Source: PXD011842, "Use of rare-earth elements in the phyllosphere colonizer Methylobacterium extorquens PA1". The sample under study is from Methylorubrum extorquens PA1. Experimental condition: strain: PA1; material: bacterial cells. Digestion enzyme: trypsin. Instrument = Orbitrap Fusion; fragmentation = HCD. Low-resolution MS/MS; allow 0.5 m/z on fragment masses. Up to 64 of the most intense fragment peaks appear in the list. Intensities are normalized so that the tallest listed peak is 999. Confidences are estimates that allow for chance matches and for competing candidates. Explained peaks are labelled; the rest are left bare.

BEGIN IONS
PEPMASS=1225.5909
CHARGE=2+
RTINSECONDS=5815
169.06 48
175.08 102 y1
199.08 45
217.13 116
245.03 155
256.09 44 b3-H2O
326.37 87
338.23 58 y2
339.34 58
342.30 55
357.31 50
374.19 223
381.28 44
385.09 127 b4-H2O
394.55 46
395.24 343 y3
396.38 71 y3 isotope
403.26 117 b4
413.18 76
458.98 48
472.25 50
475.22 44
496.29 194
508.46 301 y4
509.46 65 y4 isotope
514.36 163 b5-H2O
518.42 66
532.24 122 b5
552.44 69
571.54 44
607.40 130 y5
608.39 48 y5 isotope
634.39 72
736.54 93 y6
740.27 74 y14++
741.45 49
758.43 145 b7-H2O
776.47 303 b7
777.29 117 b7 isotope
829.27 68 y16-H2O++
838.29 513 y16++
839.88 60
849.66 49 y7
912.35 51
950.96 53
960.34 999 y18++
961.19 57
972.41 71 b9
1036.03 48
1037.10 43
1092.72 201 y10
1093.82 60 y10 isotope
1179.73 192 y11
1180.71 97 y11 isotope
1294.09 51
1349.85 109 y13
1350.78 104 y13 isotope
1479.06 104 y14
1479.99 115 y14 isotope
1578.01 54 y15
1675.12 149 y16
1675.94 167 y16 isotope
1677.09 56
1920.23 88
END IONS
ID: GTDEEPFPVEGLSGGEIEVLGYR
Conf.: firm
Modified residues: none | Backbone bonds with an ion: 15 of 22 | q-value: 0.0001